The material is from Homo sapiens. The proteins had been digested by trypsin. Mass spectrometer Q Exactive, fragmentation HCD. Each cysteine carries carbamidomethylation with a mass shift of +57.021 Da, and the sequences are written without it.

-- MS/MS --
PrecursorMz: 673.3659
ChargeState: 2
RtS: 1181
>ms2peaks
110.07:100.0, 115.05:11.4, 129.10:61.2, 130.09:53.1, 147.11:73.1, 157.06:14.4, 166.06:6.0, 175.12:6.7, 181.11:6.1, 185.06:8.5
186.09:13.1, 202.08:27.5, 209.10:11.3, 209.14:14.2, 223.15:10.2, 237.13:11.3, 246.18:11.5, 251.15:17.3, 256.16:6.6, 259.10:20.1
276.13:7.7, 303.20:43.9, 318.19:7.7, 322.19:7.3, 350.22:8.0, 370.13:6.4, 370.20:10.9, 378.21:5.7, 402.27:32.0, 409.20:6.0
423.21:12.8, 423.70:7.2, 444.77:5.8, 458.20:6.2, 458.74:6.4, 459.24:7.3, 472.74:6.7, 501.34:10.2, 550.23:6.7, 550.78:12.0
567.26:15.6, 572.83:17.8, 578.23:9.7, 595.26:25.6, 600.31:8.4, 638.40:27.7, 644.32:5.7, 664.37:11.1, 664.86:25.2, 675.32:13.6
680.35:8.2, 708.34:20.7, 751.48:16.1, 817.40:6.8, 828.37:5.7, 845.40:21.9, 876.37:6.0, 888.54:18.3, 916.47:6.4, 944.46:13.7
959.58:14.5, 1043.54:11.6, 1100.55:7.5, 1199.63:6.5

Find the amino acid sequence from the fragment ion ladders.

The precursor sits at m/z 673.3659 with charge 2+, so the neutral mass is 1344.717 Da.

y ladder, read from the C-terminal end, beginning with water plus a proton (19.018):
y1 147.11: +128.09 = K
y2 246.18: +99.07 = V
y3 303.20: +57.02 = G
y4 402.27: +99.07 = V
y5 501.34: +99.07 = V
y6 638.40: +137.06 = H
y7 751.48: +113.08 = L/I
y8 888.54: +137.06 = H
y9 959.58: +71.04 = A
End of the y ladder to MH+: 386.14 = a gap, left open

The b series is read from the N-terminus and starts from a proton (1.007):
b2 202.08: +201.07 = a gap that may be N + S (this step gives no order)
b3 259.10: +57.02 = G
b5 458.20: +199.10 = a gap that may be A + Q (this step gives no order)
b6 595.26: +137.06 = H
b7 708.34: +113.08 = L/I
b8 845.40: +137.06 = H
b9 944.46: +99.06 = V
b10 1043.54: +99.08 = V
b11 1100.55: +57.01 = G
b12 1199.63: +99.08 = V
Step from the final b ion to the whole peptide (MH+ - H2O): 128.08 = K

Across the two ladders, b 259.10 to the complement of y 959.58: 128.05 = Q

Putting the steps together: <201.07>GQAHLHVVGVK. This is not a full sequence. Each L may be isoleucine.

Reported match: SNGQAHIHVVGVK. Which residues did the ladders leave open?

- SN: calculated 201.075, observed 201.07
The peptide's calculated mass is 1344.726 Da.

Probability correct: 0.99
Fragment annotation:
110.07: imm(H)
129.10: y(1)-H2O
130.09: y(1)-NH3
147.11: y(1)
181.11: int AH-CO
185.06: b(2)-NH3
186.09: int GQ
202.08: b(2)
209.10: int AH
209.14: int HV-CO
223.15: int HI-CO
237.13: int HV
246.18: y(2)
251.15: int HI
256.16: int VVG
259.10: b(3)
303.20: y(3)
322.19: int AHI
370.13: b(4)-NH3
402.27: y(4)
423.21: b(8)^2+
444.77: y(8)^2+
458.20: b(5)
459.24: int AHIH
472.74: b(9)^2+
501.34: y(5)
550.78: b(11)^2+
567.26: a(6)
572.83: y(11)^2+
578.23: b(6)-NH3
595.26: b(6)
600.31: b(12)^2+
638.40: y(6)
664.86: parent-NH3^2+
680.35: a(7)
708.34: b(7)
751.48: y(7)
817.40: a(8)
828.37: b(8)-NH3
845.40: b(8)
888.54: y(8)
916.47: a(9)
944.46: b(9)
959.58: y(9)
1043.54: b(10)
1100.55: b(11)
1199.63: b(12)